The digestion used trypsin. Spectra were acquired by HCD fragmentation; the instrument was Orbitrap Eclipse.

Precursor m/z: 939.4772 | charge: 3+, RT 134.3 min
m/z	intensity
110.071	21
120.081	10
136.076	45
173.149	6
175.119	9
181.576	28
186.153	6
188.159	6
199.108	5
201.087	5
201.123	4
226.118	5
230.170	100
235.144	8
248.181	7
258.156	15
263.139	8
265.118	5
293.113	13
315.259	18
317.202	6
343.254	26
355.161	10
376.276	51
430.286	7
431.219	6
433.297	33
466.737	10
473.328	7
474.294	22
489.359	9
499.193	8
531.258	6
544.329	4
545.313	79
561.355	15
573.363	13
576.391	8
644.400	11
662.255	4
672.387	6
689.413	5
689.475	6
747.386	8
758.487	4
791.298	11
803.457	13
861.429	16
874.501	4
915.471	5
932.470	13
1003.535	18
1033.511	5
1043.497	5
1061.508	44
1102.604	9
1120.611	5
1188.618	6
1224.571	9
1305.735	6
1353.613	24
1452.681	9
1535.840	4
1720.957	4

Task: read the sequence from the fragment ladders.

The neutral mass calculated from the precursor m/z 939.4772 and charge 3+ is 2815.410 Da.

y ladder (C-terminus first), start = water + proton (19.018):
y1 376.276: +357.258 = K(+229.16)
y2 433.297: +57.021 = G
y3 561.355: +128.058 = Q
y4 689.413: +128.058 = Q
y5 803.457: +114.044 = N
y7 1003.535: +200.078 = possibly A + E (order not shown)
y8 1102.604: +99.069 = V
Going from the last y ion to the whole peptide (MH+): 1713.81 = residues left unassigned

The b-ion series, read from the N-terminus, with a start of 1.007 (one proton):
b1 317.202: +316.195 = S with the terminal +229.16
b2 430.286: +113.084 = L/I
b3 545.313: +115.027 = D
b? 747.386: +202.073 = possibly A + M, or D + S (order not shown)
b? 861.429: +114.043 = N
b? 932.470: +71.041 = A
b? 1061.508: +129.038 = E
b? 1224.571: +163.063 = Y
b? 1353.613: +129.042 = E
b? 1452.681: +99.068 = V

From b 1452.681, y 1102.604 and the neutral mass: 262.14 = possibly V + Y (order not shown)

Result: [TMT6plex]-SLD[gap 202.073]NAEYEV[gap 262.14]V[gap 200.078]NQQGK[TMT6plex], incomplete where a mass is shown. Read L as L or I.

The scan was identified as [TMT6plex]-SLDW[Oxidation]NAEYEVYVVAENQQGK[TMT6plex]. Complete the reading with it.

- W[Oxidation]: calculated 202.074, observed 202.073
- YV: calculated 262.132, observed 262.14
- AE: calculated 200.080, observed 200.078
Calculated mass 2815.407 Da; observed 2815.410 Da.

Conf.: 90%
Identified fragments:
136.076: Y immonium
201.087: int(AE)
230.170: whole tag
235.144: int(VY-CO)
263.139: int(VY)
265.118: int(EY-CO)
293.113: int(EY)
317.202: b1
376.276: y1
430.286: b2
433.297: y2
544.329: y3-NH3
545.313: b3
561.355: y3
672.387: y4-NH3
689.413: y4
747.386: b4
803.457: y5
861.429: b5
915.471: y6-NH3
932.470: b6
1003.535: y7
1033.511: a7
1043.497: b7-H2O
1061.508: b7
1102.604: y8
1224.571: b8
1353.613: b9
1452.681: b10